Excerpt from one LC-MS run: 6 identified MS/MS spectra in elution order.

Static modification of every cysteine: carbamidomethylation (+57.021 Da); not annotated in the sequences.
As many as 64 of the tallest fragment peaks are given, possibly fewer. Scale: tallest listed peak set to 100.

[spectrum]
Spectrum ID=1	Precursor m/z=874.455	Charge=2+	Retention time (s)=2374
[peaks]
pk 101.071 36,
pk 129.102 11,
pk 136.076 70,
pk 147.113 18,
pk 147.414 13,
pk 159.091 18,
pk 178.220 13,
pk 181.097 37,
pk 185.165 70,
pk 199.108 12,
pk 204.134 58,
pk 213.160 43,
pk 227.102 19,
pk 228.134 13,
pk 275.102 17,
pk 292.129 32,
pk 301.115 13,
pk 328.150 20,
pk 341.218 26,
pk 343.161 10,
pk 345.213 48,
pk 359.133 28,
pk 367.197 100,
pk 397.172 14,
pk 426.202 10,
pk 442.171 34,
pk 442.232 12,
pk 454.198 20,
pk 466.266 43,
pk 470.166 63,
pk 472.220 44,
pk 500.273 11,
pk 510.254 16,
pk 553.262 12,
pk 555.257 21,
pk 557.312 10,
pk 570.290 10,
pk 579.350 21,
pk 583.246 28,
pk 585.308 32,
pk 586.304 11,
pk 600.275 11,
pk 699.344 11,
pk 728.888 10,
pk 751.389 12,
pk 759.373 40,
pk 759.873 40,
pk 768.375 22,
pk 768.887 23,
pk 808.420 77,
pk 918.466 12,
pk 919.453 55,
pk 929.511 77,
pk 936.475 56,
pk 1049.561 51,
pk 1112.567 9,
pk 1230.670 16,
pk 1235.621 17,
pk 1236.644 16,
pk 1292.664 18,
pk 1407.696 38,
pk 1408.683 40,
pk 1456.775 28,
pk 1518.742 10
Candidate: IVQN[+0.9840]GWIQGGDIVYGK
Chance of being right: 0.99
Monoisotopic mass: 1746.8941 Da
Neutral mass: 1746.895 Da
Peak identities: 367.197 [y3], 808.420 [y8], 136.076 [imm(Y)], 185.165 [a2], 204.134 [y2], 936.475 [y9], 919.453 [y9-17], 1049.561 [y10], 472.220 [int N[+0.9840]GWI], 213.160 [b2], 466.266 [y4], 759.873 [y14-18^2+i], 1408.683 [y13+i], 759.373 [y14-18^2], 1407.696 [y13], 101.071 [imm(Q)], 359.133 [int N[+0.9840]GW], 341.218 [b3], 768.887 [y14^2+i], 768.375 [y14^2], 579.350 [y5], 147.113 [y1], 159.091 [imm(W)], 1292.664 [y12], 228.134 [int VQ], 301.115 [int QN[+0.9840]G], 751.389 [y7], 918.466 [y9-18], 129.102 [y1-18], 699.344 [b6], 343.161 [int VQN[+0.9840]]

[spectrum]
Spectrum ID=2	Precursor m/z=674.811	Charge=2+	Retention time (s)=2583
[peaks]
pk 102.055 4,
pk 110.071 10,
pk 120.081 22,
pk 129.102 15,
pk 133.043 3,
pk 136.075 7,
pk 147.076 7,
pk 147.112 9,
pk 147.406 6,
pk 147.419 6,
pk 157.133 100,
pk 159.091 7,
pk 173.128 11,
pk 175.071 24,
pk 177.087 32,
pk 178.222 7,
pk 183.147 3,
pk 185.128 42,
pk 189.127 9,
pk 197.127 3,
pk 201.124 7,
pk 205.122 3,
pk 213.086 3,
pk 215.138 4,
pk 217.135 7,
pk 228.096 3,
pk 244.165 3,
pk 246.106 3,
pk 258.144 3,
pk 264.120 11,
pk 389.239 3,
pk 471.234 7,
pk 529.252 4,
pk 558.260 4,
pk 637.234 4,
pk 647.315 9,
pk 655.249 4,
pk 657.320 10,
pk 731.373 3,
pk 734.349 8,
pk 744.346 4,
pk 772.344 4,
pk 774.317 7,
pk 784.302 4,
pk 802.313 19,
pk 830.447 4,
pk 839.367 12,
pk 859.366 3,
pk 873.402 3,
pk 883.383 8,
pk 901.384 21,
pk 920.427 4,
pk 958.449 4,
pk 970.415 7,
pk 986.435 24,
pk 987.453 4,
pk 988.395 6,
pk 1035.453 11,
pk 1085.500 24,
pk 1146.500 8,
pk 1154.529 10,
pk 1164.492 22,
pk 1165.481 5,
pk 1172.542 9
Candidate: AIEDWSHFVSSA
Chance of being right: 0.99
Monoisotopic mass: 1347.6095 Da
Neutral mass: 1347.607 Da
Peak identities: 157.133 [a2], 185.128 [b2], 177.087 [y2], 986.435 [b8], 1085.500 [b9], 175.071 [int SS], 1164.492 [y10], 120.081 [imm(F)], 839.367 [b7], 264.120 [y3], 1035.453 [y9], 110.071 [imm(H)], 1154.529 [b10-18], 1172.542 [b10], 647.315 [y6], 734.349 [y7], 471.234 [int SHFV], 159.091 [imm(W)], 147.076 [int SS-28], 1165.481 [y10+i], 958.449 [a8], 102.055 [imm(E)], 920.427 [y8], 987.453 [b8+i], 246.106 [y3-18]

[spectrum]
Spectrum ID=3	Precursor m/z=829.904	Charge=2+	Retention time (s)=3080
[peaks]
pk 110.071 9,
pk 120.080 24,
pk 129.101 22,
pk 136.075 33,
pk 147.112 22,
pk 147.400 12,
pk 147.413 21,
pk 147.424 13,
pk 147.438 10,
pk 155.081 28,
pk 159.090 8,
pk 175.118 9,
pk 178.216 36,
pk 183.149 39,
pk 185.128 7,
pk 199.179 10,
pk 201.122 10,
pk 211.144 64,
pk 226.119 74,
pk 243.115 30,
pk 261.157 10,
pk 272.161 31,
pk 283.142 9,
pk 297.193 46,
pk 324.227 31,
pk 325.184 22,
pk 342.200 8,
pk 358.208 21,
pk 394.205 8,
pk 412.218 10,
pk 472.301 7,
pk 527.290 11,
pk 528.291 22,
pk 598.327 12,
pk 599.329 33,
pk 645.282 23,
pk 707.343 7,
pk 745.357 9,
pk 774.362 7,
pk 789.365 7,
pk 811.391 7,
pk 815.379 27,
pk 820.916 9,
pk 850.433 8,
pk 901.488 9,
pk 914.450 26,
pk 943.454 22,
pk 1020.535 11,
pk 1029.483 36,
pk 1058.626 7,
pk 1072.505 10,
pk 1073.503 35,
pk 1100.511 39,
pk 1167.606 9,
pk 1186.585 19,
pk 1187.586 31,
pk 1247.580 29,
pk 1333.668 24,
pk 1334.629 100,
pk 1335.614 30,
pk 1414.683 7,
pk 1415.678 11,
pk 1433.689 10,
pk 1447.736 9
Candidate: PGAVSFADVAVYFCR
Chance of being right: 0.99
Monoisotopic mass: 1657.7923 Da
Neutral mass: 1657.793 Da
Peak identities: 1334.629 [y11], 226.119 [b3], 297.193 [a4], 1100.511 [y9], 1029.483 [y8], 136.075 [imm(Y)], 1335.614 [y11+i], 1247.580 [y10], 155.081 [b2], 815.379 [y6], 914.450 [y7], 120.080 [imm(F)], 645.282 [y4], 325.184 [b4], 1415.678 [y12-18], 412.218 [b5], 1433.689 [y12], 745.357 [b8], 175.118 [y1], 820.916 [precursor-18^2], 394.205 [b5-18]

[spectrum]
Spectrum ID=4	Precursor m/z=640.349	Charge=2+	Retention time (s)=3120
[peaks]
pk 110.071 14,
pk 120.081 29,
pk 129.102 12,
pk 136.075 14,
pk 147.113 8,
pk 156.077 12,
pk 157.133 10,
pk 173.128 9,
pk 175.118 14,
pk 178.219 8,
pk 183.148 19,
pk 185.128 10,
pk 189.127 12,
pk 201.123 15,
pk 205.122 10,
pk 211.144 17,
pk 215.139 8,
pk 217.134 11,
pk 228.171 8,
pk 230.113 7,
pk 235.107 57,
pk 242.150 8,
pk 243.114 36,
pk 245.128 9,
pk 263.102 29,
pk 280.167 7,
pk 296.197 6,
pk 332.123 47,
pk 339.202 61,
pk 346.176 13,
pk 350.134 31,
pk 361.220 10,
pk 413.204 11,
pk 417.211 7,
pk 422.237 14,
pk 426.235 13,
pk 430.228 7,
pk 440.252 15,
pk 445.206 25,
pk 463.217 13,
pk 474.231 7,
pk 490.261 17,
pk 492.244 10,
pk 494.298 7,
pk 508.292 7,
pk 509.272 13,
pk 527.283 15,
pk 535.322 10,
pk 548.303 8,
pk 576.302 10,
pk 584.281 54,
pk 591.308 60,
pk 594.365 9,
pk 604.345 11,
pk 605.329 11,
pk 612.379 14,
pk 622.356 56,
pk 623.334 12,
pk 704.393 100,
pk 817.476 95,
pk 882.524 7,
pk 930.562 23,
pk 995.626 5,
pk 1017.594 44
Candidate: DFSLLLTEVSR
Chance of being right: 0.99
Monoisotopic mass: 1278.6820 Da
Neutral mass: 1278.683 Da
Peak identities: 704.393 [y6], 817.476 [y7], 591.308 [y5], 235.107 [a2], 332.123 [b3-18], 1017.594 [y9], 350.134 [b3], 263.102 [b2], 120.081 [imm(F)], 445.206 [b4-18], 930.562 [y8], 490.261 [y4], 201.123 [int SL], 175.118 [y1], 463.217 [b4], 576.302 [b5], 361.220 [y3], 173.128 [int SL-28], 548.303 [a5], 215.139 [int LT]

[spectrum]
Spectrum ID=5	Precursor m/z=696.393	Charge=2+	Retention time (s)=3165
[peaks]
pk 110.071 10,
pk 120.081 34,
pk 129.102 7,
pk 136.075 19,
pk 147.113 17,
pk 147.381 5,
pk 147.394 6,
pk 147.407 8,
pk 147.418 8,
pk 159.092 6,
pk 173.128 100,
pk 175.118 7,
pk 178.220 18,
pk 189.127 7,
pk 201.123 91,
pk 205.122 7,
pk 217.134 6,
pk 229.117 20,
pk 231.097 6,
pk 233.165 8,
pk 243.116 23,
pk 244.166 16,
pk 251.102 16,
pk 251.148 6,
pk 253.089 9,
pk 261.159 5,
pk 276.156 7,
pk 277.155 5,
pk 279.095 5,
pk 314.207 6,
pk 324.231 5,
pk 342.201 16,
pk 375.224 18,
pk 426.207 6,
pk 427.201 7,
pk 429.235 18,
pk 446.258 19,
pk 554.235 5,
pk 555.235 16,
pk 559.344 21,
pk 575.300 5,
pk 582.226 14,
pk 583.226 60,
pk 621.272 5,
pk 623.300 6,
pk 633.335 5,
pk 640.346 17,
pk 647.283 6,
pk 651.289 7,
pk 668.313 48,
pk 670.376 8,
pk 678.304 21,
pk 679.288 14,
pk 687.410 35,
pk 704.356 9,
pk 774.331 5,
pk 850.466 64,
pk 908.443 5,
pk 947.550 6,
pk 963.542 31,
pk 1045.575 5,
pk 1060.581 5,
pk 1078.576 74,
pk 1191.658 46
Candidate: SLLDLYQLAVEK
Chance of being right: 0.99
Monoisotopic mass: 1390.7708 Da
Neutral mass: 1390.771 Da
Peak identities: 173.128 [a2], 201.123 [b2], 1078.576 [y9], 850.466 [y7], 1191.658 [y10], 963.542 [y8], 559.344 [y5], 229.117 [int LD], 446.258 [y4], 136.075 [imm(Y)], 375.224 [y3], 429.235 [b4], 147.113 [y1], 342.201 [int LLD], 670.376 [y6-17], 276.156 [y2], 129.102 [y1-18], 314.207 [b3], 277.155 [int LY]

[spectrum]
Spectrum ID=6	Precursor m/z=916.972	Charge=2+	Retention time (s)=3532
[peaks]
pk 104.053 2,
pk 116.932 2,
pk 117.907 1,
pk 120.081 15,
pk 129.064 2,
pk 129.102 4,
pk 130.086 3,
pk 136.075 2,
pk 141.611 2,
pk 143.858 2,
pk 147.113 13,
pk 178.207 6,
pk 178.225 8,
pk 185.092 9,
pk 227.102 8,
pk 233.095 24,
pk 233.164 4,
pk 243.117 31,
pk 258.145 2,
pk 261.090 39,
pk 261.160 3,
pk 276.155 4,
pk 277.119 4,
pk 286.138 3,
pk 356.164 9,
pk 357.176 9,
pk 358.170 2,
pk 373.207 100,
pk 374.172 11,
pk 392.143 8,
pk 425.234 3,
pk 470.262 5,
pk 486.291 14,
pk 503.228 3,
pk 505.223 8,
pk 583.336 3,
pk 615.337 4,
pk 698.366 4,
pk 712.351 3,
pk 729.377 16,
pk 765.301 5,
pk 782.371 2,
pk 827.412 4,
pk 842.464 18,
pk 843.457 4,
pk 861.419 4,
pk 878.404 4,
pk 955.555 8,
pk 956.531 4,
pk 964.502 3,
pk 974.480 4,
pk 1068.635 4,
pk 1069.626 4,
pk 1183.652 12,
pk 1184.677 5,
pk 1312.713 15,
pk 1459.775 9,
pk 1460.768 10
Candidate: EMLFEDLLLNEIPEK
Chance of being right: 0.99
Monoisotopic mass: 1831.9278 Da
Neutral mass: 1831.929 Da
Peak identities: 373.207 [y3], 261.090 [b2], 233.095 [a2], 842.464 [y7], 729.377 [y6], 120.081 [imm(F)], 1312.713 [y11], 486.291 [y4], 147.113 [y1], 1183.652 [y10], 374.172 [b3], 1460.768 [b12], 356.164 [b3-18], 1459.775 [y12], 357.176 [int LNE], 392.143 [int FED], 227.102 [int PE], 505.223 [int LFED], 955.555 [y8], 765.301 [b6], 470.262 [int LLNE], 843.457 [y14-18^2], 129.102 [y1-18], 1069.626 [y9+i], 615.337 [y5], 276.155 [y2], 233.164 [int LF-28], 277.119 [int FE], 1068.635 [y9], 878.404 [b7], 130.086 [y1-17], 503.228 [b4-18], 583.336 [y10-18^2], 712.351 [y6-17], 261.160 [int LF], 258.145 [y2-18], 104.053 [imm(M)]

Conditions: Sample details: run type: standard; material: synthetic tryptic peptide pool. Spectra were acquired by HCD fragmentation; the instrument was Orbitrap Fusion ETD. The sample consists of synthetic peptides.